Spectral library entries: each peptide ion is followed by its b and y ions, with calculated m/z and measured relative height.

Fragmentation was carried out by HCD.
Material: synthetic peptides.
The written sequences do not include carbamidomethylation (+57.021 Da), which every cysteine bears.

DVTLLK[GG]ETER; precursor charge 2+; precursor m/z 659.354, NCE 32
| 175.119 | 10.0 | y1,
| 215.103 | 31.0 | b2,
| 304.162 | 5.0 | y2,
| 316.150 | 38.0 | b3,
| 388.698 | 3.0 | y5(2+),
| 405.209 | 13.0 | y3,
| 429.234 | 11.0 | b4,
| 445.241 | 19.0 | y6(2+),
| 501.783 | 10.0 | y7(2+),
| 534.252 | 34.0 | y4,
| 542.318 | 3.0 | b5,
| 552.306 | 14.0 | y8(2+),
| 776.390 | 87.0 | y5,
| 889.474 | 100.0 | y6,
| 1002.558 | 46.0 | y7,
| 1103.605 | 51.0 | y8

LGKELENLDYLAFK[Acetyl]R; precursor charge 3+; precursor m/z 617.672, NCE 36
| 171.113 | 7.0 | b2,
| 175.119 | 23.0 | y1,
| 345.224 | 7.0 | y2,
| 428.250 | 6.0 | b4,
| 492.293 | 37.0 | y3,
| 506.769 | 5.0 | b9(2+),
| 541.334 | 7.0 | b5,
| 563.330 | 100.0 | y4,
| 670.377 | 6.0 | b6,
| 676.414 | 47.0 | y5,
| 784.420 | 14.0 | b7,
| 839.477 | 29.0 | y6,
| 897.504 | 5.0 | b8,
| 954.504 | 32.0 | y7,
| 1012.531 | 16.0 | b9,
| 1175.594 | 5.0 | b10

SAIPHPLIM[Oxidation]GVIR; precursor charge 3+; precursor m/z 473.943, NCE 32
| 159.076 | 32.0 | b2,
| 175.119 | 7.0 | y1,
| 272.160 | 5.0 | b3,
| 288.203 | 5.0 | y2,
| 296.168 | 1.0 | y5(2+),
| 352.710 | 2.0 | y6(2+),
| 387.271 | 1.0 | y3,
| 444.293 | 21.0 | y4,
| 457.778 | 26.0 | y8(2+),
| 506.272 | 2.0 | b5,
| 526.308 | 24.0 | y9(2+),
| 574.834 | 18.0 | y10(2+),
| 591.328 | 12.0 | y5,
| 631.376 | 7.0 | y11(2+),
| 666.895 | 1.0 | y12(2+),
| 704.412 | 8.0 | y6,
| 716.409 | 3.0 | b7,
| 817.496 | 6.0 | y7,
| 829.493 | 2.0 | b8,
| 914.549 | 100.0 | y8,
| 1051.608 | 3.0 | y9

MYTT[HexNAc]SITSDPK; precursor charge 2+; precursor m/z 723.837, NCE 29
| 244.166 | 100.0 | y2,
| 295.111 | 57.0 | b2,
| 396.159 | 15.0 | b3,
| 446.225 | 13.0 | y4,
| 547.272 | 43.0 | y5,
| 660.356 | 9.0 | y6,
| 747.388 | 40.0 | y7,
| 1001.450 | 17.0 | b7,
| 1051.515 | 28.0 | y8,
| 1152.563 | 54.0 | y9